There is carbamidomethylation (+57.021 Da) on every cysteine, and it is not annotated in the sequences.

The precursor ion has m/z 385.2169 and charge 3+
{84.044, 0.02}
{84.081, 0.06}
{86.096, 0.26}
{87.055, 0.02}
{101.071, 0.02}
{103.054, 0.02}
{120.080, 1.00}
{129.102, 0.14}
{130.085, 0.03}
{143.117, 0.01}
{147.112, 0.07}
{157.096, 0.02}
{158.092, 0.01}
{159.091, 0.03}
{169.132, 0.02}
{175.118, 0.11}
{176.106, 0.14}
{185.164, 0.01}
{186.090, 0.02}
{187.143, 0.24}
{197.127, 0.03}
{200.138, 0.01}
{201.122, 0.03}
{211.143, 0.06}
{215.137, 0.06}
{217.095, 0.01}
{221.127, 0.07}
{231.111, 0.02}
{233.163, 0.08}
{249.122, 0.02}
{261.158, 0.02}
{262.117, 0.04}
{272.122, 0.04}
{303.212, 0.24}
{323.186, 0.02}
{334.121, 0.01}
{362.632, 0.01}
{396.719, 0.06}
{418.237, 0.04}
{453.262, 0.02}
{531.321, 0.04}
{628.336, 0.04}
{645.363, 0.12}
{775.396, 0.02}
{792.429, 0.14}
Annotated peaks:
175.118: y1 +R
303.212: y2 +K
418.237: y3 +D
531.321: y4 +L
645.363: y5 +N
323.186: y5++
792.429: y6 +F
396.719: y6++
453.262: y7++ +L
249.122: b2 +FT
158.092: y1-NH3
628.336: y5-NH3
231.111: b2-H2O
221.127: a2
187.143: internal TL-CO
197.127: internal TL-H2O
215.137: internal TL
233.163: internal LF-CO
261.158: internal LF
262.117: internal FN
84.081: Imm-K-NH3
86.096: Imm-L/I
87.055: Imm-N
120.080: Imm-F
Peptide: FTLFNLDKR (firm)
Chemical formula: C54H84N14O14; Cleavages seen: 7 of 8; Measured neutral mass: 1152.629 Da; Termini: one end was not made by the enzyme; Order not shown by the fragments: F1-T2

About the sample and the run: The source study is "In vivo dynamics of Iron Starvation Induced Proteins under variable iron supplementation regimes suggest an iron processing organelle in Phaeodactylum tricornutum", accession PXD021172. Derived from Phaeodactylum tricornutum. Recorded for this sample: material: cells. Digest: trypsin. The measurements were made on Q Exactive Plus.